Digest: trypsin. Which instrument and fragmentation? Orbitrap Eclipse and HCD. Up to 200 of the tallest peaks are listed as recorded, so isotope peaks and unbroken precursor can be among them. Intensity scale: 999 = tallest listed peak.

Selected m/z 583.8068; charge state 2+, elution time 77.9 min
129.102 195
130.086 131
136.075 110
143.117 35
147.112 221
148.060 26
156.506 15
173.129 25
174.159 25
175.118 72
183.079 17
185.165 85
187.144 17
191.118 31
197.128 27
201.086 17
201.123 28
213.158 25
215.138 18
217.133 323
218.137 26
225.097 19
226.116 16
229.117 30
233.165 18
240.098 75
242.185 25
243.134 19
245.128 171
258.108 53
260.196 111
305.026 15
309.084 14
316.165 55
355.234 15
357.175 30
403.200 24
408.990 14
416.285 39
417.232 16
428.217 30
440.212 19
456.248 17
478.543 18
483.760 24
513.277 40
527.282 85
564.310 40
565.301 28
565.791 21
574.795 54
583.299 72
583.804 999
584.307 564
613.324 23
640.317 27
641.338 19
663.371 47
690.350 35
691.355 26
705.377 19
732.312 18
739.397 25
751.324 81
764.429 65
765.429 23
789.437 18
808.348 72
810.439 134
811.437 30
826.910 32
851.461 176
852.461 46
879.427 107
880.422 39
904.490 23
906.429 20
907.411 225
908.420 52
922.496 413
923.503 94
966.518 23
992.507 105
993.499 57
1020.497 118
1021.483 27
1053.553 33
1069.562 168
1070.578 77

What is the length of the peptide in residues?
Residues: 10.

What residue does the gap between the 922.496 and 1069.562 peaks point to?
A residue mass of 147.068, that of phenylalanine (F), matches the observed gap of 147.066.

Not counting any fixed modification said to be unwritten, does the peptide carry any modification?
No, there is none to report.

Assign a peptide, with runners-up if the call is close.
PFASTVFIER
ID confidence: 90%
Not ruled out: none

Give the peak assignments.
y1 175.118, a2 217.133, a2 M+1 218.137, b2 245.128, b3 316.165, b4 403.200, y7-H2O++ 417.232, y4 564.310, y6 764.429, y6 M+1 765.429, y7 851.461, y7 M+1 852.461, y8-H2O 904.490, y8 922.496, y8 M+1 923.503, b9 992.507, y9 1069.562

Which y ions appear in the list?
y1, y4, y6, y7, y8 and y9.

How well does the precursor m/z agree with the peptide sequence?
Theoretical m/z 583.8139; mass error -12.1 ppm.

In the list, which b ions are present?
b2, b3, b4 and b9.

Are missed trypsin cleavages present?
No.